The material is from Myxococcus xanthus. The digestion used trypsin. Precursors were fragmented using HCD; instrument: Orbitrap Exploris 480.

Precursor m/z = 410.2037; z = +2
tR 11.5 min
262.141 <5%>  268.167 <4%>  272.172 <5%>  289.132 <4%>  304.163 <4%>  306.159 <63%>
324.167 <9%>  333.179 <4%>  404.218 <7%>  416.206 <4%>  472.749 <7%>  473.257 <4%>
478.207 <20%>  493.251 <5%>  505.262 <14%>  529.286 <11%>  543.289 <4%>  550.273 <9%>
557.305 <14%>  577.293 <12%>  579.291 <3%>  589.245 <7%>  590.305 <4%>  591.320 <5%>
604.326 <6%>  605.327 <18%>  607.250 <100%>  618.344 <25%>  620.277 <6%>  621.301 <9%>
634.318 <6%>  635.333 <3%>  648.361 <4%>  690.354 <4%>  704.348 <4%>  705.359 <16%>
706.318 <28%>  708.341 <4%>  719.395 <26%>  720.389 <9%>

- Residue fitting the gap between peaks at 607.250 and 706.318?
  A residue mass of 99.068, that of valine (V), matches the observed gap of 99.068.

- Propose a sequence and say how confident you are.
  LVEGDMR
Chance of being right: 99%

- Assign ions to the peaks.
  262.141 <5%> [n/a]  268.167 <4%> [n/a]  272.172 <5%> [n/a]  289.132 <4%> [y2-NH3]  304.163 <4%> [n/a]  306.159 <63%> [y2]
324.167 <9%> [n/a]  333.179 <4%> [n/a]  404.218 <7%> [n/a]  416.206 <4%> [n/a]  472.749 <7%> [n/a]  473.257 <4%> [n/a]
478.207 <20%> [y4]  493.251 <5%> [n/a]  505.262 <14%> [n/a]  529.286 <11%> [n/a]  543.289 <4%> [n/a]  550.273 <9%> [n/a]
557.305 <14%> [n/a]  577.293 <12%> [n/a]  579.291 <3%> [n/a]  589.245 <7%> [y5-H2O]  590.305 <4%> [n/a]  591.320 <5%> [n/a]
604.326 <6%> [n/a]  605.327 <18%> [n/a]  607.250 <100%> [y5]  618.344 <25%> [n/a]  620.277 <6%> [n/a]  621.301 <9%> [n/a]
634.318 <6%> [n/a]  635.333 <3%> [n/a]  648.361 <4%> [n/a]  690.354 <4%> [n/a]  704.348 <4%> [n/a]  705.359 <16%> [n/a]
706.318 <28%> [y6]  708.341 <4%> [n/a]  719.395 <26%> [n/a]  720.389 <9%> [n/a]

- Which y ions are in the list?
  y2, y4, y5 and y6.

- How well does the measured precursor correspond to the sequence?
  Using the theoretical m/z of 410.2051, one obtains an error of -3.4 ppm.

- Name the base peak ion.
  That's y5 at m/z 607.250, in other words the last 5 residues (EGDMR), charge 1+.